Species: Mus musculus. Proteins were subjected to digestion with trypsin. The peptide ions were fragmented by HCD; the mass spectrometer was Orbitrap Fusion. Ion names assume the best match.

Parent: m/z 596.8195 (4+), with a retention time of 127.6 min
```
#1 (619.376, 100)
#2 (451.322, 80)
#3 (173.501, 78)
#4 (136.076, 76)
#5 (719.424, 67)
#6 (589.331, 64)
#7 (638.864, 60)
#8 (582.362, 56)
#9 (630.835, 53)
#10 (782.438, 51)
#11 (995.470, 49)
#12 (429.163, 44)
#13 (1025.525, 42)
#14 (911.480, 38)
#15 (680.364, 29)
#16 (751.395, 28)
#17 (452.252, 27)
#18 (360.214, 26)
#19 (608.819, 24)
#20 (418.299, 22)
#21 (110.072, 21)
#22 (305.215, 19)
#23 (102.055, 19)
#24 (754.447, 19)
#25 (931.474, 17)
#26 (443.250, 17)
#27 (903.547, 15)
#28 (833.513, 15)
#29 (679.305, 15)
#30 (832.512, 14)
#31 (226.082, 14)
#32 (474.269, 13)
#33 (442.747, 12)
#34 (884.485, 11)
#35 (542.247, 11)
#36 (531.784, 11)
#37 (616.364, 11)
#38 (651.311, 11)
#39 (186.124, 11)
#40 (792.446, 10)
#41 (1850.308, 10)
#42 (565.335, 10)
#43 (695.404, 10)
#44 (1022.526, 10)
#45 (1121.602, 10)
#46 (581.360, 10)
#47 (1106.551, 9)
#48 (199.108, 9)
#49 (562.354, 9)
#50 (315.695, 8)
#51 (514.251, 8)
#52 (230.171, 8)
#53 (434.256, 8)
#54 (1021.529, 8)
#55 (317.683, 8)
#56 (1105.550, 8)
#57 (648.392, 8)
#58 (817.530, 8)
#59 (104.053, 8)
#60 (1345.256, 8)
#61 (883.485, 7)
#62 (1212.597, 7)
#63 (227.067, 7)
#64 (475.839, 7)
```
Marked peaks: [(451.322, "y1+ +K(tmtpro)"), (582.362, "y2+ +M"), (719.424, "y3+ +H"), (360.214, "y3++"), (832.512, "y4+ +I"), (474.269, "y5++ +D"), (531.784, "y6++ +D"), (630.835, "y8++ +PT"), (680.364, "y9++ +V"), (418.299, "b1+ +(tmtpro)-I"), (562.354, "b3+ +SG"), (619.376, "b4+ +G"), (782.438, "b5+ +Y"), (911.480, "b6+ +E"), (1025.525, "b7+ +N"), (565.335, "y2-NH3+"), (754.447, "a5+"), (883.485, "a6+"), (199.108, "int. PT"), (429.163, "int. PTDD"), (542.247, "int. PTDDI"), (679.305, "int. PTDDIH"), (102.055, "Imm-E"), (104.053, "Imm-M"), (110.072, "Imm-H"), (136.076, "Imm-Y"), (305.215, "tag ion"), (833.513, "y4+ iso1")]
Best candidate: (tmtpro)-ISGGYENVPTDDIHMK(tmtpro)
Reliability: 90%
Mods: a TMTpro tag on the N-terminus and a TMTpro tag on K16
Monoisotopic mass: 2383.2339 Da
Intensity explained: 59%
Cleavages seen: 13 of 15
Measured neutral mass: 2383.249 Da
Order not fixed by the main ion series: S2-G3, P9-T10